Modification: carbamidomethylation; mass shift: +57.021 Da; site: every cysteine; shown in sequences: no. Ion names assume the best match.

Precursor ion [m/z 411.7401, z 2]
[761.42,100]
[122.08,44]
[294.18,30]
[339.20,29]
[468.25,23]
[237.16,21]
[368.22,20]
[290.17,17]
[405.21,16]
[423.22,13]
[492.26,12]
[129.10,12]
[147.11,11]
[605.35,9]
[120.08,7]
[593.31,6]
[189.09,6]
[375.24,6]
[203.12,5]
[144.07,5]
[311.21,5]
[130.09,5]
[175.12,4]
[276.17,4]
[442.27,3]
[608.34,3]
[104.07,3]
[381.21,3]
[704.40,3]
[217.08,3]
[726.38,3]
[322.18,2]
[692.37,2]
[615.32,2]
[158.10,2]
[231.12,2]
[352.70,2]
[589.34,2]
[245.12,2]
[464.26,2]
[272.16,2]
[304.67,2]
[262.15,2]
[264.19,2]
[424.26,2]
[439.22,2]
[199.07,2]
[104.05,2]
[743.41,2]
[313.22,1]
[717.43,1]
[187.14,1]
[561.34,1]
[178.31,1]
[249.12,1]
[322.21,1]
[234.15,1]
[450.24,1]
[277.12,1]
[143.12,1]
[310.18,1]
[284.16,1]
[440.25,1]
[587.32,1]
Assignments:
| m/z | ion |
|---|---|
| 120.08 | immonium F |
| 129.10 | y1-H2O |
| 130.09 | y1-NH3 |
| 147.11 | y1 |
| 187.14 | a2 |
| 272.16 | b3 |
| 276.17 | y2-H2O |
| 294.18 | y2 |
| 304.67 | y5^2+ |
| 352.70 | y6-NH3^2+ |
| 405.21 | y3-H2O |
| 423.22 | y3 |
| 608.34 | y5 |
| 704.40 | y6-NH3 |
Best hit: TLGKEFK
Estimated confidence: 0.95
Chemical formula: C38H63N9O11; Share of listed intensity explained: 23%; Bonds covered: 5 of 6; Source protein: Ephrin-A1 (EFNA1, P20827); Protein positions: 115-121; Measured neutral mass: 821.466 Da; Specificity: one end was not made by the enzyme; Order not shown by the fragments: T1-L2

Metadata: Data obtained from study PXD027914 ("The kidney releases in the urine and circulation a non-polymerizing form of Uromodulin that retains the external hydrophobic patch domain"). The sample comes from Homo sapiens. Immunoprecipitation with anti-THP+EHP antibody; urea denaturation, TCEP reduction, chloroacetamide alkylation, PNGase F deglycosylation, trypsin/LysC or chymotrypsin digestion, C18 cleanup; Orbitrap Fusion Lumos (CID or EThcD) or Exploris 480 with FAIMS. The sample: method: Orbitrap Fusion Lumos, trypsin digest, EThcD. The enzyme used for digestion was trypsin. Precursors were fragmented using HCD.